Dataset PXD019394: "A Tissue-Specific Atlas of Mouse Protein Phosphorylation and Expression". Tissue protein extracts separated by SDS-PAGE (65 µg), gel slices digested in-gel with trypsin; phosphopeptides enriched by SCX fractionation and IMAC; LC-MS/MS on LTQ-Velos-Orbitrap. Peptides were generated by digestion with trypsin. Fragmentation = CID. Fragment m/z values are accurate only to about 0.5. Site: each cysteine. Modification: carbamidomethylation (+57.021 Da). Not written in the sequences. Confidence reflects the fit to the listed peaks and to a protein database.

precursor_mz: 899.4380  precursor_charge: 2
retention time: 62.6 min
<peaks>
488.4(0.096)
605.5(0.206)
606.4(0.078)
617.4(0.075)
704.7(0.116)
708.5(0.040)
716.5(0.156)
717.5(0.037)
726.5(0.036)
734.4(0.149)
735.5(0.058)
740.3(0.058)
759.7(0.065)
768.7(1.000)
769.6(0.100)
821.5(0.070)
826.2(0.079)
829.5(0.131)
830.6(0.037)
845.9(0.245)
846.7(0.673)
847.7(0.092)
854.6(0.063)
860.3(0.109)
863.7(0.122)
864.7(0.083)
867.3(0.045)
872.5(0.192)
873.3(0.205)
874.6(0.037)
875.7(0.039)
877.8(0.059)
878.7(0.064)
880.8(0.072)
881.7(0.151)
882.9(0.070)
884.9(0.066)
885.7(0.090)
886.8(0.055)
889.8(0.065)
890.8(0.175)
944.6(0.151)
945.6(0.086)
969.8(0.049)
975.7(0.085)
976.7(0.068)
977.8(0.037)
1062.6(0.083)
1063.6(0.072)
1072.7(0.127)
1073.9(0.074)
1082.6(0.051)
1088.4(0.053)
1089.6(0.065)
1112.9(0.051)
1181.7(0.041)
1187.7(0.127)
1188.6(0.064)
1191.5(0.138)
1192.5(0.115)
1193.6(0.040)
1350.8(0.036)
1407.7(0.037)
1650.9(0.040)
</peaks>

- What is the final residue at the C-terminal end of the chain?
  Arginine [R].

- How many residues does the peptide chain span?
  Residue count: 16.

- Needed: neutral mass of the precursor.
  Neutral mass: 1796.861 Da; formula: (m/z − 1.00728) × 2.

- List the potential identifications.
  FDGAGYDKDLVEALER
ID confidence: 99%

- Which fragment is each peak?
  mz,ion
768.7,y14++
890.8,p-H2O++
716.5,y6
944.6,y8
829.5,y7
1072.7,y9
1187.7,y10
704.7,y12++
488.4,y4
945.6,y8 isotope
826.2,y15++
617.4,y5
1073.9,y9 isotope
1188.6,y10 isotope
1082.6,b10
1181.7,b11
1650.9,y15
708.5,b7-H2O
830.6,y7 isotope
1407.7,y12
717.5,y6 isotope
1350.8,y11
726.5,b7

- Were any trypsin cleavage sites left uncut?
  Count: 1. Location: after K8.

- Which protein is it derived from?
  Katanin p60 ATPase-containing subunit A-like 1 (Katnal1, Q8K0T4), residues 179 to 194.